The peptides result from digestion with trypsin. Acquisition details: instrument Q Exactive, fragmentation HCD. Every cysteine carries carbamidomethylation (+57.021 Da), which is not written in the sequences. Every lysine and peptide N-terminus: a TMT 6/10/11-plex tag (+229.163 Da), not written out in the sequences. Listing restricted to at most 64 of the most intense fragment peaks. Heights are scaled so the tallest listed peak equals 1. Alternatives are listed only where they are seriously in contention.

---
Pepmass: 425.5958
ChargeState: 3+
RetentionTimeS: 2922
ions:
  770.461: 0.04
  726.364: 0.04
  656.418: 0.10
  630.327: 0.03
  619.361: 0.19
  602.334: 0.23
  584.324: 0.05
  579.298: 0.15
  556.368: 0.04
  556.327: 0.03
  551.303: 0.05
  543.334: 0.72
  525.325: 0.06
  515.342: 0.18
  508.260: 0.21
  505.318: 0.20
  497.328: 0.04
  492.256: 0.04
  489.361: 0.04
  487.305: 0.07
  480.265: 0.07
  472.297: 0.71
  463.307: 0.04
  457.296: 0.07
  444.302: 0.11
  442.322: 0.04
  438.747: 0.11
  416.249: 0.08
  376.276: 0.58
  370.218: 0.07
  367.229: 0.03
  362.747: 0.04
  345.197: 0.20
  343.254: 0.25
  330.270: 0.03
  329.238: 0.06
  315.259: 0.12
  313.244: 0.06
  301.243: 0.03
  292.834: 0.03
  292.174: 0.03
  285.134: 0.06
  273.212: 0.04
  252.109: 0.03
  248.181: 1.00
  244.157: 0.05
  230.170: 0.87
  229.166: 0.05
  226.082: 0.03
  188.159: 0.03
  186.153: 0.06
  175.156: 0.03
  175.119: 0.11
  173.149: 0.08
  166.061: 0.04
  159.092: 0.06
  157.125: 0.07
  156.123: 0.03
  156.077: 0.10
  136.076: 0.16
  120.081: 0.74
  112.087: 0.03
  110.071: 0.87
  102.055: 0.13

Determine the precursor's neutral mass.
A neutral mass of 1273.766 Da follows from (m/z − 1.00728) × 3.

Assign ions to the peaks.
y1 +K: 376.276
y2 +E: 505.318
y3 +N: 619.361
b1 +L: 343.254
b2 +E: 472.297
b3 +A: 543.334
b4 +L: 656.418
b5 +N: 770.461
y2-18: 487.305
y2-18^2: 244.157
y3-17: 602.334
b3-18: 525.325
a1: 315.259
a2: 444.302
a3: 515.342
imm E: 102.055
cleaved tag: 230.170

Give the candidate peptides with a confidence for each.
LEALNEK (confidence 0.98)

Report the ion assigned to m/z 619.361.
The ion observed at m/z 619.361 is y3. It represents the last 3 residues (NEK), charge 1+.